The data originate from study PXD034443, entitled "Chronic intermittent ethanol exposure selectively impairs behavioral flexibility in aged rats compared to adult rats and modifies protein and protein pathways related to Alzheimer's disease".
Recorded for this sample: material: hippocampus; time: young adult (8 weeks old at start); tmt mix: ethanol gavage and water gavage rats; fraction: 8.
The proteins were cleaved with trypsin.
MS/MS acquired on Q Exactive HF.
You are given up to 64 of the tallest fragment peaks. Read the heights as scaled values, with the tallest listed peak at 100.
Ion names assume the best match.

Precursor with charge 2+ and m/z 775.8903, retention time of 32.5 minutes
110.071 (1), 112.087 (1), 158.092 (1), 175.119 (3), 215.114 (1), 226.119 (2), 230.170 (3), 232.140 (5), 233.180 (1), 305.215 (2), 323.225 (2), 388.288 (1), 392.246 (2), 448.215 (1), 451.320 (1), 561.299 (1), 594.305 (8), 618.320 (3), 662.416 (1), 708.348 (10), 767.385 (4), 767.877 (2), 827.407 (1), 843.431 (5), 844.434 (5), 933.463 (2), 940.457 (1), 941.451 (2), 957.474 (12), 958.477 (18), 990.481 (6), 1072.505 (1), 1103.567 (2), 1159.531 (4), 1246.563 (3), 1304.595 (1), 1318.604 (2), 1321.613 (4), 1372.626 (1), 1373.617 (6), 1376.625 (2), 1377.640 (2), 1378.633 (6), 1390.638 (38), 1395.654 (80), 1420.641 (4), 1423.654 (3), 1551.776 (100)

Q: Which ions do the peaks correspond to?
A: imm(R-NH3) 112.09; y1-NH3 158.09; y1 175.12; y2-NH3 215.11; y2 232.14; tag ion 305.22; b1 392.25; y4 448.22; y5 561.30; b3 594.31; y6 618.32; b4 708.35; y8 843.43; b6 933.46; y9-NH3 940.46; y9 957.47; b7 990.48; y10 1072.51; b8 1103.57; y11 1159.53

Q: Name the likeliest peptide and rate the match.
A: [TMTpro]-SSDNPQGLSEGR - near certain

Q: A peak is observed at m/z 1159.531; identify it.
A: m/z 1159.531: y11, the last 11 residues (SDNPQGLSEGR), charge 1+.

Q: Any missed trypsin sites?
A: The peptide contains none.

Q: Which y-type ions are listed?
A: y1, y2, y4, y5, y6, y8, y9, y10 and y11.